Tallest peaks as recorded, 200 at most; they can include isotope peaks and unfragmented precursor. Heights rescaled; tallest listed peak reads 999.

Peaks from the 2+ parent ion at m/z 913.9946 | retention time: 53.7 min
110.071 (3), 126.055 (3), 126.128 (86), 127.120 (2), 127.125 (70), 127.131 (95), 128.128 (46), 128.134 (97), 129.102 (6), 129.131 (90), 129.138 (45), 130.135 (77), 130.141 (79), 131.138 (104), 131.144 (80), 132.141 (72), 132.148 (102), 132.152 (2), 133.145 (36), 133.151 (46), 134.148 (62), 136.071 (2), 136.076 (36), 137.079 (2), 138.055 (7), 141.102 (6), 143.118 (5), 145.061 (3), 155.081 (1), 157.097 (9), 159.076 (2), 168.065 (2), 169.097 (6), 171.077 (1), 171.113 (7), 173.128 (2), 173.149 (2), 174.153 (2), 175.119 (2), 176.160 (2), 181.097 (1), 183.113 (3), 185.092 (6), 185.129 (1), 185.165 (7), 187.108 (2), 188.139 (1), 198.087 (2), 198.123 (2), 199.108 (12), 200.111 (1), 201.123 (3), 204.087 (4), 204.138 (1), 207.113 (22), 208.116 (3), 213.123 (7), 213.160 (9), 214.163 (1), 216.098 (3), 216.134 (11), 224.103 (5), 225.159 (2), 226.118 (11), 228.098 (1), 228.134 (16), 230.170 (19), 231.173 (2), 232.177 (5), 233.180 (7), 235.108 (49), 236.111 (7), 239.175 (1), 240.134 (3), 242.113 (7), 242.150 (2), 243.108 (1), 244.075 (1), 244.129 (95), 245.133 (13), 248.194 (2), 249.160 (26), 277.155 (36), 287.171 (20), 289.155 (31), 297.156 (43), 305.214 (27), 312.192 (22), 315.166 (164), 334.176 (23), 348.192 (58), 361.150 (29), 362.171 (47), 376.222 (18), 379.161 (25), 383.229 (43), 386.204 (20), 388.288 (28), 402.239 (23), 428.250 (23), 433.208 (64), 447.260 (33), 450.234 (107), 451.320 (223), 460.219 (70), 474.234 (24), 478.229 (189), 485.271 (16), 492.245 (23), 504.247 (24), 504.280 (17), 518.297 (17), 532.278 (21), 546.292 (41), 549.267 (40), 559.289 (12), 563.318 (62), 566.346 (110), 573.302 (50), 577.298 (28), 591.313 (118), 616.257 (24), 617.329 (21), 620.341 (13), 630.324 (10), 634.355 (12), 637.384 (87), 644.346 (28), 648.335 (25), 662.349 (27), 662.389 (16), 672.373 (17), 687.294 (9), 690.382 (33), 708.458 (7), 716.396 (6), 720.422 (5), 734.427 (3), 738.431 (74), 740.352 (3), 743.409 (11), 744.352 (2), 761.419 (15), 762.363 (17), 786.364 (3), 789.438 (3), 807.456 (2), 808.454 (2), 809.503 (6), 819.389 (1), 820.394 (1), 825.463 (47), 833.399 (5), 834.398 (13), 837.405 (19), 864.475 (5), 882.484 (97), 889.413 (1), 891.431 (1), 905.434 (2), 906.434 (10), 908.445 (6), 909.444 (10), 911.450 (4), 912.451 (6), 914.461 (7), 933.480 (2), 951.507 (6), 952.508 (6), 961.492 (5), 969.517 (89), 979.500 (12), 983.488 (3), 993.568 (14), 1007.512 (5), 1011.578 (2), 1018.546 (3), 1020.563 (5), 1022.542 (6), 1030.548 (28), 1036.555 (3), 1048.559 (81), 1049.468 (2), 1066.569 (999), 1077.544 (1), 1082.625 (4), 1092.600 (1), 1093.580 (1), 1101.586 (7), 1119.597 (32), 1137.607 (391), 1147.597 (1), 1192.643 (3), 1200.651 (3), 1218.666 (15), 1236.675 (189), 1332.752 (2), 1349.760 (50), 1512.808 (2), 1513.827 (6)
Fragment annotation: 126.128 reporter ion, 127.120 reporter ion, 127.125 reporter ion, 127.131 reporter ion, 128.128 reporter ion, 128.134 reporter ion, 129.102 GV-CO internal, 129.131 reporter ion, 129.138 reporter ion, 130.135 reporter ion, 130.141 reporter ion, 131.138 reporter ion, 131.144 reporter ion, 132.141 reporter ion, 132.148 reporter ion, 132.152 reporter ion, 133.145 reporter ion, 133.151 reporter ion, 134.148 reporter ion, 136.076 immonium Y, 137.079 immonium Y M+1, 141.102 AP-CO internal, 143.118 VA-CO internal, 145.061 b2, 157.097 GV internal, 169.097 AP internal, 171.113 VA internal, 185.092 PS internal, 185.165 IV-CO internal, 207.113 AY-CO internal, 208.116 AY-CO internal M+1, 213.160 IV internal, 214.163 IV internal M+1, 216.134 a3, 224.103 PSG-H2O internal, 226.118 b3-H2O, 228.134 GVA internal, 235.108 AY internal, 236.111 AY internal M+1, 242.113 PSG internal, 244.129 b3, 245.133 b3 M+1, 249.160 YI-CO internal, 277.155 YI internal, 287.171 a4, 297.156 b4-H2O, 305.214 cleaved tag, 315.166 b4, 334.176 VAY internal, 348.192 AYI internal, 376.222 YIV internal, 447.260 VAYI internal, 450.234 a5, 451.320 y1, 460.219 b5-H2O, 478.229 b5, 563.318 a6, 566.346 y2, 573.302 b6-H2O, 591.313 b6, 637.384 y3, 662.389 a7, 672.373 b7-H2O, 690.382 b7, 720.422 y4-H2O, 738.431 y4, 743.409 b8-H2O, 761.419 b8, 807.456 y5-H2O, 825.463 y5, 864.475 y6-H2O, 882.484 y6, 951.507 y7-H2O, 952.508 y7-H2O M+1, 969.517 y7, 1048.559 y8-H2O, 1066.569 y8, 1119.597 y9-H2O, 1137.607 y9, 1218.666 y10-H2O, 1236.675 y10, 1349.760 y11
Top candidate: SGVAYIVAPSGSTADK(+304.21) (prob. 99%)
PTMs: a TMTpro tag on K16 | Elemental formula: C74[13C]7H132N18[15N]2O27 | Theoretical neutral mass: 1825.9746 Da | Share of listed intensity explained: 82% | Cleavages seen: 14 of 15 | From protein: Bifunctional purine biosynthesis protein ATIC (Atic, O35567) | Protein positions: 554-569 | Species: Rattus norvegicus | Precursor neutral mass: 1825.975 Da | Residues the ladder does not order: S1-G2

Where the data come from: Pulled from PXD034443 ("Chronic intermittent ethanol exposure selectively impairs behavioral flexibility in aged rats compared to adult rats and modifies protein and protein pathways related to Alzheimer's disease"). Species sampled: Rattus norvegicus. Sample details: material: hippocampus; time: young adult (8 weeks old at start); tmt mix: ethanol gavage and water gavage rats; fraction: 20. Enzymatic digestion was performed using trypsin. The spectra were recorded on Q Exactive HF.